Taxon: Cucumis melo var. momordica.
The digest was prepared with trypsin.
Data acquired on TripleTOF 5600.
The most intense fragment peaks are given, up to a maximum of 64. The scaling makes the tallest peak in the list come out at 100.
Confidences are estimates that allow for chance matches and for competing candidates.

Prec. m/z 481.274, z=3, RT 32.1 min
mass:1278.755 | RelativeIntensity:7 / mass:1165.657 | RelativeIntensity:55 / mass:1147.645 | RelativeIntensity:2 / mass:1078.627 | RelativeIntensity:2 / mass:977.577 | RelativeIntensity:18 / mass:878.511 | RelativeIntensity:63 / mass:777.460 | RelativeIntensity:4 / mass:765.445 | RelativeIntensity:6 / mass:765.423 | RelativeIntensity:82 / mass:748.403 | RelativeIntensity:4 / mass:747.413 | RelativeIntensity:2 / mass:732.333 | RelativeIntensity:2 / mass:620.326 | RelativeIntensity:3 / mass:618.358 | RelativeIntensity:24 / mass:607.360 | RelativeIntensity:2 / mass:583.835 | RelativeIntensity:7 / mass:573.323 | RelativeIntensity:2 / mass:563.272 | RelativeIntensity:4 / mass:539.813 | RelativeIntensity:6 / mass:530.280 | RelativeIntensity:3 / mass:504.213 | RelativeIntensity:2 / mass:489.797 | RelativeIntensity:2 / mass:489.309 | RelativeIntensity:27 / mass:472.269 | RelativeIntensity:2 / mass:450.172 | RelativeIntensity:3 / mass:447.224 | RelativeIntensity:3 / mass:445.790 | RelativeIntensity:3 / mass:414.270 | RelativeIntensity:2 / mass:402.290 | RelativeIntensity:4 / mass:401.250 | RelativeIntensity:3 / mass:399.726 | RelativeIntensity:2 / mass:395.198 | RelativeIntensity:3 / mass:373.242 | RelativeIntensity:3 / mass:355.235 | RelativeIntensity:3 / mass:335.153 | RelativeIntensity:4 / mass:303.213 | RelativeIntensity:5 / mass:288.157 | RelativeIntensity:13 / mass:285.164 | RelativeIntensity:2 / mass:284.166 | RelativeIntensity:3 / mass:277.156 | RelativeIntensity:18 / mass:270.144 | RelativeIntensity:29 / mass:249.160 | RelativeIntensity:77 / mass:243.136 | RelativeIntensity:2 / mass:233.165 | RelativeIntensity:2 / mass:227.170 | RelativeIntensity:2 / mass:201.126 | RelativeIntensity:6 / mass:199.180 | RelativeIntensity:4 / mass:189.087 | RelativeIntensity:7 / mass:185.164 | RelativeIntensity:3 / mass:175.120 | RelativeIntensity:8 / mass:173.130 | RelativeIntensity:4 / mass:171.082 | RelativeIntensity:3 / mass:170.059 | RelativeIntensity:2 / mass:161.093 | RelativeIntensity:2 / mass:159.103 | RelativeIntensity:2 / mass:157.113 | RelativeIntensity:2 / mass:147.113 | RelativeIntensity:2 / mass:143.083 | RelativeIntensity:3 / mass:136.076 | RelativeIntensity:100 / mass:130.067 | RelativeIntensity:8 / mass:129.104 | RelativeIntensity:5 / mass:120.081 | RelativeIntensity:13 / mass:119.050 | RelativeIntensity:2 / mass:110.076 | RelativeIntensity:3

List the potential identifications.
- YLSTVLFESVKR - secure, 99%

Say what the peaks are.
Imm-F = 120.081; Imm-Y = 136.076; int(ST-CO) = 161.093; int(LS-CO) = 173.130; y1 = 175.120; int(ST) = 189.087; int(LS) = 201.126; a2 = 249.160; int(STV-H2O) = 270.144; b2 = 277.156; int(STV) = 288.157; y2 = 303.213; y3 = 402.290; b4-H2O = 447.224; y4 = 489.309; y9 2+ = 539.813; y5 = 618.358; y6-H2O = 747.413; y6-NH3 = 748.403; y6 = 765.423; y7 = 878.511; y8 = 977.577; y9 = 1078.627; y10-H2O = 1147.645; y10 = 1165.657; y11 = 1278.755

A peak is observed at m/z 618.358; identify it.
The peak at m/z 618.358 comes from y5, that is, the last 5 residues (ESVKR), charge 1+.

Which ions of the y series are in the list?
y1, y2, y3, y4, y5, y6, y7, y8, y9, y10 and y11.

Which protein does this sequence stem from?
Cysteine synthase isoform X1 (E6C27_scaffold329G001440, A0A5A7VD24), residues 250 to 261.

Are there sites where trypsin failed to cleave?
The sequence shows 1: after K11.